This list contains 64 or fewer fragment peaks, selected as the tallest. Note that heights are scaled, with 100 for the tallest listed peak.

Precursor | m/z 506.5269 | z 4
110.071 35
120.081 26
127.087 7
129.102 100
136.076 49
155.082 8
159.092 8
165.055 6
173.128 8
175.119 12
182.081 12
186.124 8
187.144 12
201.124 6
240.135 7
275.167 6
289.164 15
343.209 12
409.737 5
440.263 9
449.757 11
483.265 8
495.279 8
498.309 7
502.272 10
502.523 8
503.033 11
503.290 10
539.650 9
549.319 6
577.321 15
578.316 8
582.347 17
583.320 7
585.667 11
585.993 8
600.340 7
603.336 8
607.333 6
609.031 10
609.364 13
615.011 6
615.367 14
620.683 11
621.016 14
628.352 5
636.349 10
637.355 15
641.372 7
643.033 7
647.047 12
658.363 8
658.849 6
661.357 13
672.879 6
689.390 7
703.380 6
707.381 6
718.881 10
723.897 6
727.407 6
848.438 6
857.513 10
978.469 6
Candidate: RSVPHLQKVFDRYKSY, very likely
Calculated monoisotopic mass: 2022.0799 Da
Precursor mass error: -0.7 ppm
Explained intensity: 29%
Backbone bonds with an ion: 7 of 15
Order taken from the database: R1-V3, L6-Q7, K8-V9, F10-K14
Peaks accounted for:
- 110.071: imm H
- 120.081: imm F
- 136.076: imm Y
- 182.081: y(1)
- 289.164: b(5)^2+
- 343.209: b(3)
- 409.737: b(7)^2+
- 440.263: b(4)
- 502.272: precursor-17^4+
- 502.523: precursor-17^4+ M+1
- 577.321: b(5)
- 585.667: b(14)^3+
- 723.897: y(11)^2+
- 978.469: y(7)

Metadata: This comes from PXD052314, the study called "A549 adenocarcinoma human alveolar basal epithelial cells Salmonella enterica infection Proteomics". The study covers Escherichia coli and Homo sapiens. Sample details: strain: A549; material: cells. These peptides were analyzed without prior protease digestion. Recorded with HCD fragmentation (instrument: Orbitrap Exploris 480).